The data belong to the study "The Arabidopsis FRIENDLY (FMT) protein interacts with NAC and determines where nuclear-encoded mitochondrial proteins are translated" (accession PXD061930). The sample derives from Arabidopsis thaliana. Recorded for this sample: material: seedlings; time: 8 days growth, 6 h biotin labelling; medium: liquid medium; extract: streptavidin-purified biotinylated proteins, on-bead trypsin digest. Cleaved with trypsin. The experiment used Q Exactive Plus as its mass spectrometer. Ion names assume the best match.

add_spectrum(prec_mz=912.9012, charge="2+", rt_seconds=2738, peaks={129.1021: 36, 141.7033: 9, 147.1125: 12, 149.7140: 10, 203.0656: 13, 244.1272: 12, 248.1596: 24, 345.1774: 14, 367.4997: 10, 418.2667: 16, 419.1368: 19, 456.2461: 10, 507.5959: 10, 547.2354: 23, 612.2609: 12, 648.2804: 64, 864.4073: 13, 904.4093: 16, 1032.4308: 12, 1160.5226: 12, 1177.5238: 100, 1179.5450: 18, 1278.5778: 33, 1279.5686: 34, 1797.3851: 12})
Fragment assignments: y1 (147.1125), y2 (248.1596), y4 (418.2667), y8 (864.4073), y11 (1177.5238), y12 (1278.5778), b2 (203.0656), b4 (419.1368), b5 (547.2354), b6 (648.2804), y1-H2O (129.1021), DK internal (244.1272), TDK internal (345.1774)
Candidate: SDTDKTPDTDESDGLTK [firm, 99%]
PTMs: none
Elemental formula: C72H117N19O36
Precursor error: -1.7 ppm
Observed mass: 1823.788 Da